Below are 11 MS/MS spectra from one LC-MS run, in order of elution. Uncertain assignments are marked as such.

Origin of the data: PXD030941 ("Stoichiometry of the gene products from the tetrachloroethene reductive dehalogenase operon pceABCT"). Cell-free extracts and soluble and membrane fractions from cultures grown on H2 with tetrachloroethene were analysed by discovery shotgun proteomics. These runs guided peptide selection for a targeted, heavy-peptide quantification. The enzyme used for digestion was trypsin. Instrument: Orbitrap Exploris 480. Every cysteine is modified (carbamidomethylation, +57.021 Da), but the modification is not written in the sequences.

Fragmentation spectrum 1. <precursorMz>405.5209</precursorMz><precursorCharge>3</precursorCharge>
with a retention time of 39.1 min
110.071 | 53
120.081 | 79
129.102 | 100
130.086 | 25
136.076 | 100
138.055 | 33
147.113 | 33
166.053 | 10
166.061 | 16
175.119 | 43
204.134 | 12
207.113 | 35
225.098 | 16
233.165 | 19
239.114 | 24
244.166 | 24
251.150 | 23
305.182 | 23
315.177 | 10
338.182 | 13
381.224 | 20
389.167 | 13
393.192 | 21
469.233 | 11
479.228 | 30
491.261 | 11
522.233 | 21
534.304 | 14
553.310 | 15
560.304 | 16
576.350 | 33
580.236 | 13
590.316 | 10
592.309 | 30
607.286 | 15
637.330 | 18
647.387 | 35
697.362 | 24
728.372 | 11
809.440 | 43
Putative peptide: SHPEEIESMR (fairly confident, 85%)
Calculated monoisotopic mass: 1213.5397 Da
Residues whose order the peaks leave open: S1-H2, P3-E5, S8-M9
Peak annotations: immonium H (110.071) | y1 (175.119) | b2 (225.098) | y3 (393.192) | y4 (522.233) | b5 (580.236)

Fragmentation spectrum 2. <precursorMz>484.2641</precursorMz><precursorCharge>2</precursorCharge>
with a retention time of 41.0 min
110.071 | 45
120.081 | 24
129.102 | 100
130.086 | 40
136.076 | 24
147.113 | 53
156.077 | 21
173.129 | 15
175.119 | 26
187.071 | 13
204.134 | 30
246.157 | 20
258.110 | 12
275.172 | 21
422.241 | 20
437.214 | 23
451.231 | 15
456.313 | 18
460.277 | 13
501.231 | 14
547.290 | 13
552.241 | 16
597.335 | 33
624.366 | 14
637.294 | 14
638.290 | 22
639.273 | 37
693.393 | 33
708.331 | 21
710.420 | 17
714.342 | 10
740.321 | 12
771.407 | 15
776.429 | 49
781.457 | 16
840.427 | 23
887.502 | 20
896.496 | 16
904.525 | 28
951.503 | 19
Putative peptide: ADALHEAIK (confident, 99%)
Calculated monoisotopic mass: 966.5134 Da
Residues whose order the peaks leave open: A1-D2
Peak annotations: immonium H (110.071) | y1-18 (129.102) | y1-17 (130.086) | y1 (147.113) | b2 (187.071) | b3 (258.110) | int DALH (437.214) | int ALHE (451.231) | y4 (460.277) | y5 (597.335) | b6 (637.294) | y6-17 (693.393) | b7 (708.331) | y6 (710.420) | y7 (781.457)

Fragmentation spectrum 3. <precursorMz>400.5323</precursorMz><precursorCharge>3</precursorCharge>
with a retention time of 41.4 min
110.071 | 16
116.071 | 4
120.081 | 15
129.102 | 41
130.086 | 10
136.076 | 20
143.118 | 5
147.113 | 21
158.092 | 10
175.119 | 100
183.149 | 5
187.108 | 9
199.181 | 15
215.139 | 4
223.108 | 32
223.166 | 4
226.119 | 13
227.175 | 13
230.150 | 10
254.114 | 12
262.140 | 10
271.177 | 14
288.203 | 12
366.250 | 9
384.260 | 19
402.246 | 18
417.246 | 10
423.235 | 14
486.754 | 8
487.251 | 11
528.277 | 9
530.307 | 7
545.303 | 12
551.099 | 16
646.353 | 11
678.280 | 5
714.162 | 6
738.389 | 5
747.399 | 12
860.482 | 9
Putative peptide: AEHPDQVFTR (tentative, 50%)
Peak annotations: immonium H (110.071) | immonium F (120.081) | y1-17 (158.092) | y1 (175.119) | y3 (423.235) | b6 (678.280)

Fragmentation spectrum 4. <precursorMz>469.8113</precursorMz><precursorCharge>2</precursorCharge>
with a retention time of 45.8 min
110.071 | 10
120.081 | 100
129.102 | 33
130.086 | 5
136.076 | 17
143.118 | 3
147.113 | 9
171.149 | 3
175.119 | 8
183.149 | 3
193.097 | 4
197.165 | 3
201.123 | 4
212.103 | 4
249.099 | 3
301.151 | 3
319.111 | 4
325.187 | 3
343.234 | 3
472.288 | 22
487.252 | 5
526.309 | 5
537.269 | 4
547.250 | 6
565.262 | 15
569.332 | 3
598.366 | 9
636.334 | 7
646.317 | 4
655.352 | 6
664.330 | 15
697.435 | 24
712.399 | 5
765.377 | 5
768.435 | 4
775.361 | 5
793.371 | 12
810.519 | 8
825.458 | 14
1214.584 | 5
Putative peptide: KIVGGVIPR (fairly confident, 90%)
Calculated monoisotopic mass: 937.6073 Da
Residues whose order the peaks leave open: G4-P8
Peak annotations: y1 (175.119) | y6 (598.366) | y7 (697.435) | y8 (810.519)

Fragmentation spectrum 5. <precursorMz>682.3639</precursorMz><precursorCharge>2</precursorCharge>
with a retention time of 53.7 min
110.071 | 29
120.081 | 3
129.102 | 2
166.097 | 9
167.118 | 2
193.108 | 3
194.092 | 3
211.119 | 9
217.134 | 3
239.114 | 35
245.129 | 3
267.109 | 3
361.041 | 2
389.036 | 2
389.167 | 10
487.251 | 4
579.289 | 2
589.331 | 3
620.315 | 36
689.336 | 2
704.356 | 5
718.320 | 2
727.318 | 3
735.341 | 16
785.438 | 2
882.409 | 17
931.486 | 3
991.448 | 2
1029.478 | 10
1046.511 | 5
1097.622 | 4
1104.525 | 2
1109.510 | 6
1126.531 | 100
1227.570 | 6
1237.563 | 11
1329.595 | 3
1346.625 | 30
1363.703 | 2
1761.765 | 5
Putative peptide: HEAGALPEADLIK (doubtful, 30%)
Peak annotations: immonium H (110.071) | y1-18 (129.102) | a2 (239.114) | b2 (267.109) | b6 (579.289) | y7 (785.438) | b10 (991.448) | y11 (1097.622) | b11 (1104.525)

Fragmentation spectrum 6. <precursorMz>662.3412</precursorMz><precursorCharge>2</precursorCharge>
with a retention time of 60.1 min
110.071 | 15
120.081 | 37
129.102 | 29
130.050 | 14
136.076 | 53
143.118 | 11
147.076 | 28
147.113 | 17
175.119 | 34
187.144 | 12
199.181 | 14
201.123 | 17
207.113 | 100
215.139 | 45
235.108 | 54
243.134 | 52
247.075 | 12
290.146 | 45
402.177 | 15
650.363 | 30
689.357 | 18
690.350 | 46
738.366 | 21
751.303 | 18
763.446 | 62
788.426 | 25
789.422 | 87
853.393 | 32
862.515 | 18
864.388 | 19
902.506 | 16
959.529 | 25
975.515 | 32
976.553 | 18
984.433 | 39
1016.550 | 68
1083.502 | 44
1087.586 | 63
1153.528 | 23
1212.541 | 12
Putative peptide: MDTNVINVVYR (confident, 99%)
Calculated monoisotopic mass: 1322.6653 Da
Residues whose order the peaks leave open: M1-D2, N7-Y10
Peak annotations: immonium Y (136.076) | y1 (175.119) | b2 (247.075) | y5 (650.363) | y6 (763.446) | y7 (862.515) | y8-17 (959.529) | y8 (976.553)

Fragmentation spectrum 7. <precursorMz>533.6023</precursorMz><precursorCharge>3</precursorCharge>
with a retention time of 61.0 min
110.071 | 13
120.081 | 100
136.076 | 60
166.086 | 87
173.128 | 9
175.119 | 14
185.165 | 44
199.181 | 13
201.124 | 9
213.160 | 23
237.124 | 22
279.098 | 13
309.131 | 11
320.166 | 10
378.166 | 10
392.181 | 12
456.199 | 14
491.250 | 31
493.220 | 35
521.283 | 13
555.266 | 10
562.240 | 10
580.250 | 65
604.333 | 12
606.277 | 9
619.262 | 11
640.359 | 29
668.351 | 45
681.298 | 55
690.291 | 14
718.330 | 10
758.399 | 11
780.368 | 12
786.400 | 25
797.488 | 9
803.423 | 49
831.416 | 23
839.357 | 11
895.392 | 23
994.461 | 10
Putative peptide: IVYDIVDVTSGTCR at M+1 (confident, 99%)
Calculated monoisotopic mass: 1596.7818 Da
Residues whose order the peaks leave open: I1-V2, Y3-D4, G11-C13
Peak annotations: immonium Y (136.076) | y1 (175.119) | a2 (185.165) | b2 (213.160) | int VYD (378.166) | int YDI (392.181) | b4 (491.250) | y4 (493.220) | y5-18 (562.240) | y5 (580.250) | b5 (604.333) | y6 (681.298) | y7 (780.368) | y8 (895.392) | y9 (994.461)

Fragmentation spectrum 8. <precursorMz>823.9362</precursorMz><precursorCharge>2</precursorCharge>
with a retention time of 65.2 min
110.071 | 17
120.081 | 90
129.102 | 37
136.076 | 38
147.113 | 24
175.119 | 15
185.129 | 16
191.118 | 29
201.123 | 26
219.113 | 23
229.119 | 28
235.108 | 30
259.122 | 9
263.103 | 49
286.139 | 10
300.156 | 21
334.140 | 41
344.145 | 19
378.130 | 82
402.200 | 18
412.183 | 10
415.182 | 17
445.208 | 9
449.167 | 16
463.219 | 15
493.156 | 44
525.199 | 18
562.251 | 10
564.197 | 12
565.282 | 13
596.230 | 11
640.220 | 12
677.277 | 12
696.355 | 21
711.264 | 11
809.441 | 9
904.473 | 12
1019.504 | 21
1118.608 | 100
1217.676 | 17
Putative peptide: GEGSVVPIQEIDLYK (tentative, 60%)
Peak annotations: y1-18 (129.102) | immonium Y (136.076) | y1 (147.113) | b5-18 (412.183) | y9 (1118.608) | y10 (1217.676)

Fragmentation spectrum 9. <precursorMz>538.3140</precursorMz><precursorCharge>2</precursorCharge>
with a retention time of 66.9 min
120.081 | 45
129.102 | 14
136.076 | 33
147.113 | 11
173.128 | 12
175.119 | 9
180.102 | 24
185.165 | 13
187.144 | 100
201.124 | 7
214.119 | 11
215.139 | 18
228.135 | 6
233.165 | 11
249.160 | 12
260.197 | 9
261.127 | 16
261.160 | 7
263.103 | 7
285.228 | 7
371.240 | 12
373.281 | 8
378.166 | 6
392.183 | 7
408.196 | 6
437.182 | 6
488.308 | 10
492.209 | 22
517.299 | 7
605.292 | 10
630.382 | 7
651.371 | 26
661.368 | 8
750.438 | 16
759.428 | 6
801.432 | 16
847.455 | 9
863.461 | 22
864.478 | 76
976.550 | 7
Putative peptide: VLGFELIER (tentative, 50%)
Peak annotations: immonium F (120.081) | y1 (175.119) | a2 (185.165) | y7 (863.461) | y8 (976.550)

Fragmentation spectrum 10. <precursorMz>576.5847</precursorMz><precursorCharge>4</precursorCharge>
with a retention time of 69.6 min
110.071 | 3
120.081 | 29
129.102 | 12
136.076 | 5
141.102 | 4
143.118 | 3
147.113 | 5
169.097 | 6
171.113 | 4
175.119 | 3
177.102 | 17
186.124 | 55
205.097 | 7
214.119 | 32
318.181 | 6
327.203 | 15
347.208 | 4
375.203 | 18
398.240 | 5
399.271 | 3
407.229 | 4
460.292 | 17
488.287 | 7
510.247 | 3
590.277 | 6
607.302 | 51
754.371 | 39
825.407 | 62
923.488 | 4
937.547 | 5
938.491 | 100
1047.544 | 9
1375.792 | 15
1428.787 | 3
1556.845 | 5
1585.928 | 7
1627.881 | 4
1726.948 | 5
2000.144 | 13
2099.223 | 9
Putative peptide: GFVGTGAKPIPLLDHEVQAILK (fairly confident, 90%)
Calculated monoisotopic mass: 2302.3049 Da
Residues whose order the peaks leave open: G1-F2, G4-K8, P9-I10, P11-D14, H15-L21
Peak annotations: immonium H (110.071) | immonium F (120.081) | y1-18 (129.102) | y1 (147.113) | a2 (177.102) | b2 (205.097) | y8 (937.547) | y12 (1375.792) | y14 (1585.928) | y19 (2000.144) | y20 (2099.223)

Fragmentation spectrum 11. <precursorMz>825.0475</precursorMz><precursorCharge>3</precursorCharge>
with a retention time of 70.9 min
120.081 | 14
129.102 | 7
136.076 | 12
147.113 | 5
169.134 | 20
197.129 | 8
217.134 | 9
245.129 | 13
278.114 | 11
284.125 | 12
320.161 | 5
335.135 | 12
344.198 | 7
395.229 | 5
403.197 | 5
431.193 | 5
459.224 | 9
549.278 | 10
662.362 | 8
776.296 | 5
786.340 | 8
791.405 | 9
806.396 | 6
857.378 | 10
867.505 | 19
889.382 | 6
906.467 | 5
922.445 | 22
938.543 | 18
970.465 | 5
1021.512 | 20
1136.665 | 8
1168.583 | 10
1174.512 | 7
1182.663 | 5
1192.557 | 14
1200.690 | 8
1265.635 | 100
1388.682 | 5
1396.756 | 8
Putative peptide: NRDNM(ox)EILGDVTELAYEDFGR (fairly confident, 90%)
Calculated monoisotopic mass: 2472.1227 Da
Residues whose order the peaks leave open: N1-E6, L8-D10, V11-E13, Y16-R21
Peak annotations: immonium F (120.081) | immonium Y (136.076) | b6 (776.296) | y6 (786.340) | y7 (857.378) | b7 (889.382) | y8 (970.465) | b10 (1174.512)